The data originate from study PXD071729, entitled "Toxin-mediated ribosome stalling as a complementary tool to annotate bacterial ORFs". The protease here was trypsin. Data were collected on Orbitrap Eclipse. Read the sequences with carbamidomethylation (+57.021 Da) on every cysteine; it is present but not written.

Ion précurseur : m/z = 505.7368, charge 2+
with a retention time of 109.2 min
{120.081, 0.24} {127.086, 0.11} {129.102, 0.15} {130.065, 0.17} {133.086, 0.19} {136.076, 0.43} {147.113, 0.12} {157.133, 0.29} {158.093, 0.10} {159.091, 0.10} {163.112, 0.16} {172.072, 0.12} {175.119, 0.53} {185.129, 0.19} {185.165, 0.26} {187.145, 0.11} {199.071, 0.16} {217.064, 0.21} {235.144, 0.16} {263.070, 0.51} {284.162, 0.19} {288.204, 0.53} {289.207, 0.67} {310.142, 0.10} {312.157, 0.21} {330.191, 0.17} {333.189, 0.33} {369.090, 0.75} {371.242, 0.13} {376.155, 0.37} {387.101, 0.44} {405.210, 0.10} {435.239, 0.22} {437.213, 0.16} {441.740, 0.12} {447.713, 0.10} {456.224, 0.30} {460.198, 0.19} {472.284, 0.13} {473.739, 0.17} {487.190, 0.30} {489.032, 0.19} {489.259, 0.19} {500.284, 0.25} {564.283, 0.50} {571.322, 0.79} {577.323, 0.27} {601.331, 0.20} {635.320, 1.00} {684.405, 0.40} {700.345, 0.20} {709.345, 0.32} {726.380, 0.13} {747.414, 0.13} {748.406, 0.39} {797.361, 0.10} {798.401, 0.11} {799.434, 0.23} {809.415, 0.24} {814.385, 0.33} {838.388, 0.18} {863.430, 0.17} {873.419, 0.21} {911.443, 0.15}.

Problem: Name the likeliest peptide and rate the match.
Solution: M(ox)DLAEM(ox)LR
Probability: 99%

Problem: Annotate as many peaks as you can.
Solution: {"y1": 175.12, "y2": 288.20, "y3": 435.24, "y4": 564.28, "y5": 635.32, "y6": 748.41, "y7": 863.43, "b2": 263.07, "b3": 376.16, "y1-NH3": 158.09, "y3-CH4SO": 371.24, "y4-CH4SO": 500.28, "y5-CH4SO": 571.32, "y6-CH4SO": 684.41, "y7-CH4SO": 799.43, "b2-CH4SO": 199.07, "b3-CH4SO": 312.16, "precursor-CH4SO(2+)": 473.74}

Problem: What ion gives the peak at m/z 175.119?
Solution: What appears at m/z 175.119 is y1, namely the last residue (R), charge 1+.

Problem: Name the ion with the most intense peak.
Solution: The ion at m/z 635.320 is y5, corresponding to the last 5 residues (AEMLR), charge 1+.

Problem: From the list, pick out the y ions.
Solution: y1, y2, y3, y4, y5, y6 and y7.